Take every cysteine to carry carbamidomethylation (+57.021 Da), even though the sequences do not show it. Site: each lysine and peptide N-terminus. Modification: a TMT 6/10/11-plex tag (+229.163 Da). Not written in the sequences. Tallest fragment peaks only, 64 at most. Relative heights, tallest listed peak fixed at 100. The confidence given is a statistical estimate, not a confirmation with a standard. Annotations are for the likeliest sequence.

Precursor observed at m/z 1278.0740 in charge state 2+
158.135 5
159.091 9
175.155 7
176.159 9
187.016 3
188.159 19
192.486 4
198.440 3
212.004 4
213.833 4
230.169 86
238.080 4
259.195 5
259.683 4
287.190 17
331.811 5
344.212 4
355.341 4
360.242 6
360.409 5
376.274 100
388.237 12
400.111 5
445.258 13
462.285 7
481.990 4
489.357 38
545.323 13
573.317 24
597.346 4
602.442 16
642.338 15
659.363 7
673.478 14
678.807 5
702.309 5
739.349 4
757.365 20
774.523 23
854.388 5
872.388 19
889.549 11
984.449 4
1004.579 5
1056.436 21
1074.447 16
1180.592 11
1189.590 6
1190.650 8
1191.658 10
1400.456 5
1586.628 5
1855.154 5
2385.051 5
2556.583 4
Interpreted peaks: y1 (376.274), y2 (489.357), y3 (602.442), y4 (673.478), y5 (774.523), y6 (889.549), y7 (1004.579), y8 (1190.650), b1 (287.190), b2 (388.237), b3 (445.258), b4 (573.317), b5-98 (642.338), b6-98 (757.365), b7-98 (872.388), a1 (259.195), a2 (360.242), a4 (545.323), imm(W) (159.091), tag ion (230.169), y8+i (1191.658)
Leading candidate: GTGQS[Phospho]DDS[Phospho]DIWDDTALIK
Conf.: almost certain, 99%
Formula: C97[13C]8H167N23[15N]2O44P2; Calculated monoisotopic mass: 2554.1283 Da; Cleavages seen: 12 of 17; Protein: Survival motor neuron protein (SMN1, Q16637); Species: Homo sapiens; Stretches of unproven order: S5-I10

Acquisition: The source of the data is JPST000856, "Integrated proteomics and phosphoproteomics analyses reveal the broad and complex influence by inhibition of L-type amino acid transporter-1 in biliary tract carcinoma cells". The sample is from Homo sapiens. Sample conditions: strain: KKU-100; material: biliary tract cancer cells; extract: IMAC phosphopeptide enrichment. The protein sample was treated with trypsin for digestion. MS/MS acquired on Q Exactive.